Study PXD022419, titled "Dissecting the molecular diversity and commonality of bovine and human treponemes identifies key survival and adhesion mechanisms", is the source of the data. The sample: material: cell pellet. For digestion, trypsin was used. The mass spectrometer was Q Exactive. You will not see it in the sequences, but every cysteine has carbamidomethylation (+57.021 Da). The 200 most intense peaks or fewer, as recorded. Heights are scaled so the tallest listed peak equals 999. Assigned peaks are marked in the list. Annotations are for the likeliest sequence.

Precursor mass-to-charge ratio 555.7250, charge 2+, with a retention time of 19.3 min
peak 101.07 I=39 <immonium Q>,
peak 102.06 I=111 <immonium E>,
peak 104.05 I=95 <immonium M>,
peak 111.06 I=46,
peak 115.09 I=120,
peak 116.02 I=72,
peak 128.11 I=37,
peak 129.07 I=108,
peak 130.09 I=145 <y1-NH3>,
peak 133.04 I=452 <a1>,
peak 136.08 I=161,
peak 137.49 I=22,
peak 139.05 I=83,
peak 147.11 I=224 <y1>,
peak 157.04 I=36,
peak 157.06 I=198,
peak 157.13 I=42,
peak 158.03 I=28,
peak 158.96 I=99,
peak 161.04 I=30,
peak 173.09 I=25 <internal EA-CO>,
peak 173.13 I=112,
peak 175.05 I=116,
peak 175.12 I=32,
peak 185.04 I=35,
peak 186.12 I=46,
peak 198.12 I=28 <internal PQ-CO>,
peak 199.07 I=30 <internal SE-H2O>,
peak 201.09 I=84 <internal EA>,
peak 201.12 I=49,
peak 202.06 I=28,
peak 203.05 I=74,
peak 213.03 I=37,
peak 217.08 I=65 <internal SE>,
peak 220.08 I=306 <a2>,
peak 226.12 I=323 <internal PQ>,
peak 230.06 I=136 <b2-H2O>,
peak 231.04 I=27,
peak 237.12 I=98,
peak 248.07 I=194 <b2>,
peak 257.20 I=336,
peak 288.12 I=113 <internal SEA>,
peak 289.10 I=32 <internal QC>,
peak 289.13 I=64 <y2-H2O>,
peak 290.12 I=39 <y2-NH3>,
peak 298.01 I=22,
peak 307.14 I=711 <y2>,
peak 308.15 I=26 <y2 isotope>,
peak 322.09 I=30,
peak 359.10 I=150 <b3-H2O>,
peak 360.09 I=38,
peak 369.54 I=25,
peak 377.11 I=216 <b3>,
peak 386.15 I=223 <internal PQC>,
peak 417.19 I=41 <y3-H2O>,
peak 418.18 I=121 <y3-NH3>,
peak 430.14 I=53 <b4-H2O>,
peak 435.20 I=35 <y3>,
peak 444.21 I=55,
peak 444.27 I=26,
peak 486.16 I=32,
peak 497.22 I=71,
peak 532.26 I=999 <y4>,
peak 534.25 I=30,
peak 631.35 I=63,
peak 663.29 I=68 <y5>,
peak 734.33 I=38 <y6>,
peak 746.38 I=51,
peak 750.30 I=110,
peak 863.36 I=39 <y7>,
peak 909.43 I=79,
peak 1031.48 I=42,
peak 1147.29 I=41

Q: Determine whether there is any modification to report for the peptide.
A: No, there is none to report.

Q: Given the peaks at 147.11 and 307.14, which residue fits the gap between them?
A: Observed difference: 160.03. Matching residue: cysteine (C) with carbamidomethylation. Residue mass: 160.03.

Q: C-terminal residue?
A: K, that is, lysine.

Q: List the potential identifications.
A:
#1 CSEAMPQCK (firm)

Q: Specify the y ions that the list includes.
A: y1, y2, y3, y4, y5, y6 and y7.

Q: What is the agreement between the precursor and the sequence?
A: Computed m/z 555.7225, giving +4.6 ppm error.

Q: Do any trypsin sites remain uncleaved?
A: Zero.